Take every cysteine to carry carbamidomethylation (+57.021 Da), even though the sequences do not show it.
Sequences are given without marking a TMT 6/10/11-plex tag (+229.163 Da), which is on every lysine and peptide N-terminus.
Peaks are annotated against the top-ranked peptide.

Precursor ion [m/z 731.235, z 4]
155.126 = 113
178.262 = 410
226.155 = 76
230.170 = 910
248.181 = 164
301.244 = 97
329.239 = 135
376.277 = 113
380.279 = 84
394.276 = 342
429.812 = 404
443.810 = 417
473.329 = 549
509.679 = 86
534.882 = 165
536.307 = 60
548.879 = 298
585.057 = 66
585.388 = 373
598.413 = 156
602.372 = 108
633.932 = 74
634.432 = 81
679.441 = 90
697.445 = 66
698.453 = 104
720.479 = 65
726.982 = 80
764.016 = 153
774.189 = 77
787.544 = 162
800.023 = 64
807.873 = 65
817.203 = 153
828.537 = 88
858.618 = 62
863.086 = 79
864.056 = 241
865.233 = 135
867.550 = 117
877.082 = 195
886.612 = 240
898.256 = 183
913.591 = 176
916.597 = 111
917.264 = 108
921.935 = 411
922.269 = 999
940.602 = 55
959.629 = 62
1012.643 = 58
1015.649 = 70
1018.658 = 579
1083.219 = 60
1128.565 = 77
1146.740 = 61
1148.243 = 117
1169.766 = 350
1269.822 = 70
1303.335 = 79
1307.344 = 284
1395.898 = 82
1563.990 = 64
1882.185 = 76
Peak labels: 376.277 y1; 473.329 y2; 602.372 y3; 959.629 y4; 1169.766 y6; 585.388 y6++; 764.016 y7++; 509.679 y7+++; 828.537 y8++; 864.056 y9++; 913.591 y10++; 1018.658 y12++; 679.441 y12+++; 865.233 y15+++; 329.239 b1; 787.544 b3; 394.276 b3++; 886.612 b4; 443.810 b4++; 548.879 b6++; 598.413 b7++; 633.932 b8++; 1395.898 b9; 698.453 b9++; 877.082 b10++; 585.057 b10+++; 774.189 b13+++; 817.203 b14+++; 916.597 b11-H2O++; 301.244 a1; 858.618 a4; 726.982 precursor-NH3++++; 697.445 int EKPL; 867.550 int PLVAEK; 230.170 tag ion; 634.432 b8++ iso1
Rank 1: VTKVPLVAEKPLKEPK - secure, 99%
Modified residues: only the fixed ones | Calculated monoisotopic mass: 2920.9067 Da | Matched intensity: 61% | Bond coverage: 12 of 15 | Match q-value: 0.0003 | Source protein: Glycine--tRNA ligase (Gars1, A0A9J7JZ26) | Location: 471-486 | Protein's organism: Cricetulus griseus | Measured neutral mass: 2920.911 Da | Order not fixed by the main ion series: T2-K3, P5-L6, P11-L12

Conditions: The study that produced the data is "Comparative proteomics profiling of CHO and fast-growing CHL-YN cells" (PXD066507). Derived from Cricetulus griseus. Experimental condition: tmt channels: CHO-K1-IgG cells, CHL-YN-IgG cells, lung tissue (triplicates); fraction: 23. Cleavage enzyme: trypsin. MS2 spectra: HCD, acquired on Orbitrap Fusion Lumos.